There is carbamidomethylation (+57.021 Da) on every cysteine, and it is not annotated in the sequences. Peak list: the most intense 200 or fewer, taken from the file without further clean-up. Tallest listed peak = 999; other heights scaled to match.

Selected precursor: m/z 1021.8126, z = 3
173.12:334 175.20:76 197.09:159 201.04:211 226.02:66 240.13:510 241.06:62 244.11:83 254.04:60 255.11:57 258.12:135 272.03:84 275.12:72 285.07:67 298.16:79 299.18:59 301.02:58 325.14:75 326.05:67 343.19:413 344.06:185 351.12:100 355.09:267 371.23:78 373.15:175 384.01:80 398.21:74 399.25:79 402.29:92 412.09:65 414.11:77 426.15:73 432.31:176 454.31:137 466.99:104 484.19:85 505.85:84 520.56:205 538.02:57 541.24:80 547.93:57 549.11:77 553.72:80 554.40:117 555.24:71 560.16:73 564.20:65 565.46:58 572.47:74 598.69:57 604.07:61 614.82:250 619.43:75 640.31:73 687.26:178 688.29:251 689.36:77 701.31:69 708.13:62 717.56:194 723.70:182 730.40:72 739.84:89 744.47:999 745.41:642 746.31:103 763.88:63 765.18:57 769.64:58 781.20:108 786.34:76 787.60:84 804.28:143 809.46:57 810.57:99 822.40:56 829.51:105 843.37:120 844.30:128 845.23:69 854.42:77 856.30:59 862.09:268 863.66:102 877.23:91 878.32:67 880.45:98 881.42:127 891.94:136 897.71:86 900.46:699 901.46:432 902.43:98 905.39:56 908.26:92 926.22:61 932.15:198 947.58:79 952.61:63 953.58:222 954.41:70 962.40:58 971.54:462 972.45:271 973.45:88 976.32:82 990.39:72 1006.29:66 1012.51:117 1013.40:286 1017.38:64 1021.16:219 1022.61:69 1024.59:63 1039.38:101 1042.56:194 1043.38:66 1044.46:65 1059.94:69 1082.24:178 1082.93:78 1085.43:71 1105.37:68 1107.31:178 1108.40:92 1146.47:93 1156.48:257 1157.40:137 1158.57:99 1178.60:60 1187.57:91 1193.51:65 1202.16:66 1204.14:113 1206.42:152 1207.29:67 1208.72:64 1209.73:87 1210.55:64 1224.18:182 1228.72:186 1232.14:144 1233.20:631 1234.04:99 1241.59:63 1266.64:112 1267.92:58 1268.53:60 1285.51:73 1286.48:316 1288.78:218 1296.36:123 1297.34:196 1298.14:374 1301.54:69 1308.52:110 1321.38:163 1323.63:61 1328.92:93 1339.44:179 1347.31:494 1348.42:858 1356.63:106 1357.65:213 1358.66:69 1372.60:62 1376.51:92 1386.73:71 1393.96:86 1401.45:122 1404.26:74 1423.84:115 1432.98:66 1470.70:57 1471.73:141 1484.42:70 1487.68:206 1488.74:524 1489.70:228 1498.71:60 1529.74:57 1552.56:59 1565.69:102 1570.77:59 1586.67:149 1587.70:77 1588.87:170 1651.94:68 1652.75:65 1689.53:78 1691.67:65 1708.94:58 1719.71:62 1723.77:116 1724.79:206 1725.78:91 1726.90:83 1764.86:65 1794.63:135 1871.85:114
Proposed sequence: VTGLTEGNEYEFHVMAENAAGVGPASGISR
Estimated probability: 0.90
PTMs: none | Formula: C131H203N37O46S | Monoisotopic mass: 3062.4404 Da | Mass error: -8.0 ppm | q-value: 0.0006 | From protein: Titin (TTN, Q8WZ42) | Position in protein: 29141-29170 | Taxon: Homo sapiens | Observed mass: 3062.416 Da
Peak assignments: 173.12 is a2, 175.20 is y1, 201.04 is b2, 240.13 is b3-H2O, 244.11 is y2-H2O, 258.12 is b3, 343.19 is a4, 371.23 is b4, 432.31 is y4, 454.31 is b5-H2O, 640.31 is b7-H2O, 687.26 is y7, 744.47 is y8 or y16 2+, 843.37 is y9, 900.46 is y10, 971.54 is y11, 972.45 is y11 isotope, 1024.59 is y12-H2O, 1042.56 is y12, 1043.38 is y12 isotope, 1082.24 is y21 2+, 1146.47 is y22 2+, 1156.48 is y13, 1157.40 is y13 isotope, 1193.51 is b11, 1228.72 is b24-H2O 2+, 1232.14 is y24 2+, 1323.63 is b12-NH3, 1347.31 is y26 2+, 1356.63 is y15, 1487.68 is y16, 1723.77 is y18

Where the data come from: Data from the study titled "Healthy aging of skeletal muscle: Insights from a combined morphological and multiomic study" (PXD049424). Derived from Homo sapiens. Sample conditions: material: skeletal muscle biopsy; clinical group: healthy (no neuromuscular disorder); extract: whole tissue protein lysate, tryptic digest. Cleaved with trypsin. The mass spectrometer used was Orbitrap Fusion Lumos, with HCD as the fragmentation method. Low-resolution MS/MS; allow 0.5 m/z on fragment masses.